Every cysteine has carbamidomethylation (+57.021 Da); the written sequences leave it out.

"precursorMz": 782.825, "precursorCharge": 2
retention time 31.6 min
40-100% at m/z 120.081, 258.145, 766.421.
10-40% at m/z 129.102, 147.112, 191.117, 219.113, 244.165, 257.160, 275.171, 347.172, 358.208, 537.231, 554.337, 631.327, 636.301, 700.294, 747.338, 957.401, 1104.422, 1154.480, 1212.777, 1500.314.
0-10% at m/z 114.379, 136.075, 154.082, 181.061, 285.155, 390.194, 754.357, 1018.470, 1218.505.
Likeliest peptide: FAQNM[Oxidation]EQYM[Oxidation]DQK (prob. 99%)
PTMs: oxidation on M5 and oxidation on M9; Elemental formula: C65H97N17O24S2; Matched intensity: 63%; From protein: Phosphoinositide phospholipase C (MEDL_26753, A0A8S3RT83); Organism: Mytilus edulis; Order not fixed by the main ion series: F1-A2, E6-Q7
Assignments: 120.08 immonium F; 129.10 y1-H2O; 136.08 immonium Y; 147.11 y1; 191.12 a2; 219.11 b2; 257.16 y2-H2O; 258.15 y2-NH3; 275.17 y2; 347.17 b3; 390.19 y3; 537.23 y4; 636.30 y5-CH4SO; 700.29 y5; 957.40 y7; 1104.42 y8; 1154.48 y9-CH4SO

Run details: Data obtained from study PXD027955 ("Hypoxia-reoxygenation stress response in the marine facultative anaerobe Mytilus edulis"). The sample analysed here came from Mytilus edulis. Experimental condition: material: digestive gland mitochondria; extract: phosphoprotein enrichment; treatment: hypoxia-reoxygenation (10 min anoxia, 15 min reoxygenation). Enzymatic digestion was performed using trypsin. Instrument: Q Exactive.